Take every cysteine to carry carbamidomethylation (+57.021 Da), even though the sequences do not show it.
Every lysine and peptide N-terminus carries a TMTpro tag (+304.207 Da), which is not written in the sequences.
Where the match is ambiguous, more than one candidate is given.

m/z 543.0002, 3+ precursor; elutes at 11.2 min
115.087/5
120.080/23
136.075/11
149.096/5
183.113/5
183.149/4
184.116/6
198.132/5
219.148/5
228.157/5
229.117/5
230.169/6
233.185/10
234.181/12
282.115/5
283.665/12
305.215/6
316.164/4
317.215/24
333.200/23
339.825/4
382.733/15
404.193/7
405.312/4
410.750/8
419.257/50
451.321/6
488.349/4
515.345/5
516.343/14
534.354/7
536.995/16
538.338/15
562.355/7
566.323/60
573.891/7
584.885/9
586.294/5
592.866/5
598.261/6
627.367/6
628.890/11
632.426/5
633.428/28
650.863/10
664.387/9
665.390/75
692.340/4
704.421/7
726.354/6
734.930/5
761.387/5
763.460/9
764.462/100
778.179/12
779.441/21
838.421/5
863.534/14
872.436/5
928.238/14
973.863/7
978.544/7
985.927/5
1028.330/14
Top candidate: NFVVVMVT[Dehydrated]K
ID confidence: high
Other candidates: nothing close
Calculated monoisotopic mass: 1625.9824 Da | Explained intensity: 56% | Cleavages seen: 8 of 8 | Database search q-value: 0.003
Assignments:
y1	451.321
y2	534.354
y3	633.428
y3^2	317.215
y4^2	382.733
b1	419.257
b2	566.323
b3	665.390
b4	764.462
b5	863.534
y2-H2O	516.343
a2	538.338
prec-H2O^3	536.995
int. VT[Dehydrated]	183.113
imm F	120.080
cleaved tag	305.215

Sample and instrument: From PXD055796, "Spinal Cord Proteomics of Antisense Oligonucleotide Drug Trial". The sample material stems from Homo sapiens. Experimental condition: run type: fraction series; material: spinal cord tissue; extract: high-pH reversed-phase peptide fraction; fraction: 43. Protein cleavage by trypsin. Spectra were acquired by HCD fragmentation; the instrument was Orbitrap Astral.